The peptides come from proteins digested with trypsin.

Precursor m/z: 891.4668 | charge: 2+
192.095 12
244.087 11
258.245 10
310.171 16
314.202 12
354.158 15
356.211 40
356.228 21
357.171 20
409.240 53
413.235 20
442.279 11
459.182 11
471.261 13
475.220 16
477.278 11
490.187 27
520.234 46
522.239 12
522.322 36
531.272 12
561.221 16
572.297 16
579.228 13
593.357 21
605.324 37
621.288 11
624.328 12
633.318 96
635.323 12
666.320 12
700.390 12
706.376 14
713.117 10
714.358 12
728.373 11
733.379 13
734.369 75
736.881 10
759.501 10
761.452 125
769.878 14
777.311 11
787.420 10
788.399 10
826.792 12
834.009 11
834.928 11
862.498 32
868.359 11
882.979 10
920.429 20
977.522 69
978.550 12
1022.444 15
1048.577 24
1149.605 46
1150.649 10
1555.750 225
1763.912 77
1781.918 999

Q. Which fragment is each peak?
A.
- y2 +YK, 310.171
- y3 +V, 409.240
- y4 +I, 522.322
- y5 +A, 593.357
- y7 +PA, 761.452
- y8 +T, 862.498
- y9 +D, 977.522
- y10 +A, 1048.577
- y11 +T, 1149.605
- y15, 1555.750
- y16^2+ +I, 834.928
- b3 +LIE, 356.211
- b4 +G, 413.235
- b6 +GY, 633.318
- b7 +T, 734.369
- b9 +AD, 920.429
- y15-NH3^2+, 769.878
- a6, 605.324
- a7, 706.376
- precursor, 1781.918
- IEGG internal, 357.171

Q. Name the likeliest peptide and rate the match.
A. LIEGGYTADTPAAIVYK
Assignment confidence: very high
Other candidates: none in contention

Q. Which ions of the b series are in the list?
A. b3, b4, b6, b7 and b9.

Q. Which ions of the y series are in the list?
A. y2, y3, y4, y5, y7, y8, y9, y10, y11, y15 and y16.